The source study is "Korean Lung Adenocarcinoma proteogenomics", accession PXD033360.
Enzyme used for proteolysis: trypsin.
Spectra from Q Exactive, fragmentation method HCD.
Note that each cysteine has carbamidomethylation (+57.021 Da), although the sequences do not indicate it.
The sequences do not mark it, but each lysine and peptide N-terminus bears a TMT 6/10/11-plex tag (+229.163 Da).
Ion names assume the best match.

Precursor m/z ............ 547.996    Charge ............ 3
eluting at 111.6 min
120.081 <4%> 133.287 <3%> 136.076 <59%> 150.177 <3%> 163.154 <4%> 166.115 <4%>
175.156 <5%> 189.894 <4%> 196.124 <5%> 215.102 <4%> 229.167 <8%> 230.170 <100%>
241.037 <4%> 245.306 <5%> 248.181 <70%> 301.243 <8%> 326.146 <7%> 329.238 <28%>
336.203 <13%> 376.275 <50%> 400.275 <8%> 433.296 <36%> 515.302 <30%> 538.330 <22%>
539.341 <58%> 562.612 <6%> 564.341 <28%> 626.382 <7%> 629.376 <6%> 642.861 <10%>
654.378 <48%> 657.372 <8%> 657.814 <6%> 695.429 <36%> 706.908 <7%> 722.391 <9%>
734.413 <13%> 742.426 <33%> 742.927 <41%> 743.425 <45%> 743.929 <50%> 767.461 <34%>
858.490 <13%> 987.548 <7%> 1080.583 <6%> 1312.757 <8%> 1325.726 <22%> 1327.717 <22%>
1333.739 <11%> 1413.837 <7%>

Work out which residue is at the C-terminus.
K, that is, lysine.

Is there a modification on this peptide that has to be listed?
None.

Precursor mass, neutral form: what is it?
The m/z less the proton mass (1.00728), all multiplied by 3, is 1640.966 Da.

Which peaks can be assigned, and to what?
376.275	y1
539.341	y2
695.429	y4
858.490	y5
564.341	y7^2+
657.372	y9^2+
329.238	b1
400.275	b2
515.302	b3
336.203	b4^2+
654.378	b4-17
767.461	b5-17
987.548	b7-17
301.243	a1
136.076	imm. Y
230.170	whole tag

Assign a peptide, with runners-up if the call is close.
- VADRLYGVYK 99%